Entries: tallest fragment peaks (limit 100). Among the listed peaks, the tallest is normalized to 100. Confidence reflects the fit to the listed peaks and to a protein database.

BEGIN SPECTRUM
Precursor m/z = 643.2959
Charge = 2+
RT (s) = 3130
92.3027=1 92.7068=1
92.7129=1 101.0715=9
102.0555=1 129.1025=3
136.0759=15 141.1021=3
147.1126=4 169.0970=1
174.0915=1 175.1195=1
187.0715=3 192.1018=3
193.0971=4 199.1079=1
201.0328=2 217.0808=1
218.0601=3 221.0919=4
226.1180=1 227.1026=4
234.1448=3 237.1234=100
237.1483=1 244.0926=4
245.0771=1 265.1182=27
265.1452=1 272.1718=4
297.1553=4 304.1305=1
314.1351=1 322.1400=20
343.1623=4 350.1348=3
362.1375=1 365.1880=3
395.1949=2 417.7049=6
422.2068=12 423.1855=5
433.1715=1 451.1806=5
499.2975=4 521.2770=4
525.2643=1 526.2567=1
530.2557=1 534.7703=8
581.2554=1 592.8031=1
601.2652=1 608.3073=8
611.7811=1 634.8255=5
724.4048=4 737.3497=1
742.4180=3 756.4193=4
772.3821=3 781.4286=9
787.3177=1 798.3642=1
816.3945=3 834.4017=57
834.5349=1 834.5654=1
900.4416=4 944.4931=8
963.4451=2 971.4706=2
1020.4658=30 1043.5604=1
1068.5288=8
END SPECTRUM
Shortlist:
1) GC[Carbamidomethyl]PAQELEEPR (very likely)
Chemical formula: C52H84N16O20S | Calculated monoisotopic mass: 1284.5769 Da | Mass error: +0.3 ppm | Share of listed intensity explained: 10% | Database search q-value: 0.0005 | Protein: Integrin beta-7 (Itgb7, P26011)
Peak labels: [(175.12, "y(1)+"), (272.17, "y(2)+"), (530.26, "y(4)+"), (772.38, "y(6)+"), (900.44, "y(7)+"), (971.47, "y(8)+"), (1068.53, "y(9)+"), (534.77, "y(9)++"), (218.06, "b(2)+"), (526.26, "y(9)-NH3++"), (101.07, "immonium Q"), (102.06, "immonium E")]
Likely co-fragmented peptide: TYGEPESVGMSK, 2+, precursor 642.79. Ions: y(1)+ 147.11, y(2)+ 234.14, b(2)+ 265.12, b(3)+ 322.14, y(3)+ 365.19, y(4)+ 422.21, b(4)+ 451.18, y(5)+ 521.28, y(6)+ 608.31, y(7)+ 737.35, y(8)+ 834.40, y(9)+ 963.45, y(10)+ 1020.47

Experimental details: Species: Mus musculus. Sample details: strain: CT26; tumor type: colorectal cancer; extract: membrane-enriched fraction. Cleavage enzyme: trypsin. For these measurements the instrument was Q Exactive and fragmentation was done by HCD.